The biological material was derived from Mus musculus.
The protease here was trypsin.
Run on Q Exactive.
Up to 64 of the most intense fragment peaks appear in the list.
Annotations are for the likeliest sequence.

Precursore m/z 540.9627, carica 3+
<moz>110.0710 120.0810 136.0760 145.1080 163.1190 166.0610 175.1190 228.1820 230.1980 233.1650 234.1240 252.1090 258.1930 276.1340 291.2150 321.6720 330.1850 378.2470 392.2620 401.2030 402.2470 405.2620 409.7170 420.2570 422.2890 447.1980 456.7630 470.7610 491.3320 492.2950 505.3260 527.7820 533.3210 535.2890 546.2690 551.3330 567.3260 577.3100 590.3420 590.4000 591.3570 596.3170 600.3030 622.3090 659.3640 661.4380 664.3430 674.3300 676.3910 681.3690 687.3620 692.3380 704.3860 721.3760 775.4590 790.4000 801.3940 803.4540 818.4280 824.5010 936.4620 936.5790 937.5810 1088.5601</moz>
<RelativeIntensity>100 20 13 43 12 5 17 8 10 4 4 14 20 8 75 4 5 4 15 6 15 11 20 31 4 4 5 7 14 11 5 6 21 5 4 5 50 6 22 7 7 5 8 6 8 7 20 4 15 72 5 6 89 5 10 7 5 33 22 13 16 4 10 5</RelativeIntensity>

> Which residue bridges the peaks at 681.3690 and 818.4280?
Delta = 137.0590; match: histidine (H) (residue mass 137.0589).

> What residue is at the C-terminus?
K, lysine.

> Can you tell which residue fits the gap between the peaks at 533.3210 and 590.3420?
Taking the difference yields 57.0210, in agreement with glycine (G), residue mass 57.0215.

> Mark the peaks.
immonium H	110.0710
immonium F	120.0810
whole tag	145.1080
a1	230.1980
int. HN	252.1090
b1	258.1930
int. FQ	276.1340
y1	291.2150
y5-NH3^2	401.2030
y2-H2O	402.2470
b2	405.2620
y5^2	409.7170
y2	420.2570
int. FQGN	447.1980
b7^2	470.7610
a3	505.3260
b8^2	527.7820
b3	533.3210
prec-NH3^3	535.2890
y3	567.3260
b4	590.3420
y9-NH3^2	600.3030
y4-NH3	664.3430
a5	676.3910
y4	681.3690
b5-NH3	687.3620
b5	704.3860
a6	775.4590
y5-NH3	801.3940
b6	803.4540
y5	818.4280
y8	1088.5601

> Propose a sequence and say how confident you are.
[iTRAQ4plex]-IFQGNVHNFEK[iTRAQ4plex]
Estimated confidence: 0.99